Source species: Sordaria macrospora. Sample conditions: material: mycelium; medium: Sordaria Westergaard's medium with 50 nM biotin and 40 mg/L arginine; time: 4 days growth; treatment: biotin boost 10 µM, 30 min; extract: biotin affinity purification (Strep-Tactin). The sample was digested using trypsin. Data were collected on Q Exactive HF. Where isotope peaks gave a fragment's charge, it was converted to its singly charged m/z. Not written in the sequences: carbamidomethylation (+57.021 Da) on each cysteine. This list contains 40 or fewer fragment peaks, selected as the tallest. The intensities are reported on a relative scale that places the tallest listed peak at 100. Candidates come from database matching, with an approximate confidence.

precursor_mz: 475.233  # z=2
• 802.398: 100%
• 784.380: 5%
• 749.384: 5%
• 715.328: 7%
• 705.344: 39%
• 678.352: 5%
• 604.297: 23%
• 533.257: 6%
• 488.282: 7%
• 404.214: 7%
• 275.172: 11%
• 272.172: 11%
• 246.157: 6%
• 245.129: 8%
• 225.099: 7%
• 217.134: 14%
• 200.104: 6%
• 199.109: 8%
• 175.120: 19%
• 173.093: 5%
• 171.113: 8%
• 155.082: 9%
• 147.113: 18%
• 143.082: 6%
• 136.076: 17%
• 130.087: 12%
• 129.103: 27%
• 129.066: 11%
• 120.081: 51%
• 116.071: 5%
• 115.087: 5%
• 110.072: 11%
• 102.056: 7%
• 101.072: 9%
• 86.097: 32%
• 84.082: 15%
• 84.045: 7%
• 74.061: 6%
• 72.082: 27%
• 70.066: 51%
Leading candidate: FPTAEEGAK, probability 99%
Modified residues: none | Explained intensity: 72% | Bond coverage: 7 of 8 | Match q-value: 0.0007 | Species: Sordaria macrospora | Measured neutral mass: 948.451 Da | Order not fixed by the main ion series: G7-A8
Marked peaks: 802.398 y8+, 70.066 imm(P), 120.081 imm(F), 705.344 y7+, 129.103 y1-H2O+, 604.297 y6+, 147.113 y1+, 84.082 imm(K-NH3), 217.134 a2+, 130.087 y1-NH3+, 275.172 y3+, 129.066 int GA, 101.072 int GA-CO, 155.082 int TA-H2O, 245.129 b2+, 171.113 int PT-CO, 199.109 int PT, 102.056 imm(E), 404.214 y4+, 84.045 imm(E-H2O), 533.257 y5+, 74.061 imm(T), 784.380 y8-H2O+, 173.093 int TA